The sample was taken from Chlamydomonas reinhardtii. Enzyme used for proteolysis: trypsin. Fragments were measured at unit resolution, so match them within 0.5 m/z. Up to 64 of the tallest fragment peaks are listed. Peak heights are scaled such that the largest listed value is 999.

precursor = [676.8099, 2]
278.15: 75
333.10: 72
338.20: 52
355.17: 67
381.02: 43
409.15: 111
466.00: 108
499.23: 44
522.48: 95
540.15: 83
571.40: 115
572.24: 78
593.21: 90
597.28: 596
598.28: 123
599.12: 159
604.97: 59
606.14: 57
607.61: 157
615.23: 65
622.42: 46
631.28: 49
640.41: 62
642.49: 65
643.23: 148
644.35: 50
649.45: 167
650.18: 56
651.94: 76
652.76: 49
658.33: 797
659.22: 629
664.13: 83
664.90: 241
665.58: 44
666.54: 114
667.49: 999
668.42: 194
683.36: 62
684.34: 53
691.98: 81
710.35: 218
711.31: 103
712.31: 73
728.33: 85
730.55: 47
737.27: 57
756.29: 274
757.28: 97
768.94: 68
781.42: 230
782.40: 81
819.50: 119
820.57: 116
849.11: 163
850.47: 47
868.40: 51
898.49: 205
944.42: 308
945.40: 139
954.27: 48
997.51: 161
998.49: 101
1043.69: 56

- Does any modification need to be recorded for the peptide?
  No, none to report.

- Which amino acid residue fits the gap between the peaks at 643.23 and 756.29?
  A gap of 113.06 fits leucine or isoleucine (L/I), residue mass 113.08.

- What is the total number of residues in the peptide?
  12 amino acid residues.

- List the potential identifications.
  YGGMYAIGMAYR (0.99)

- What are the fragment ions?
  667.49	p-H2O²⁺
597.28	y5
944.42	y8
756.29	b7
781.42	y7
710.35	y6
997.51	b10-H2O
643.23	b6
945.40	y8 isotope
598.28	y5 isotope
409.15	b4 or y3
711.31	y6 isotope
998.49	b10-H2O isotope
757.28	b7 isotope
728.33	a7
540.15	y4
782.40	y7 isotope
572.24	b5
278.15	b3
615.23	a6
338.20	y2
644.35	b6 isotope

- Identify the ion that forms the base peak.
  That peak, m/z 667.49, is p-H2O²⁺: the whole peptide after loss of water.

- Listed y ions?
  y2, y4, y5, y6, y7 and y8.

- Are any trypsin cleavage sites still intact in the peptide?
  No missed cleavages.

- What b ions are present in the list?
  b3, b5, b6 and b7.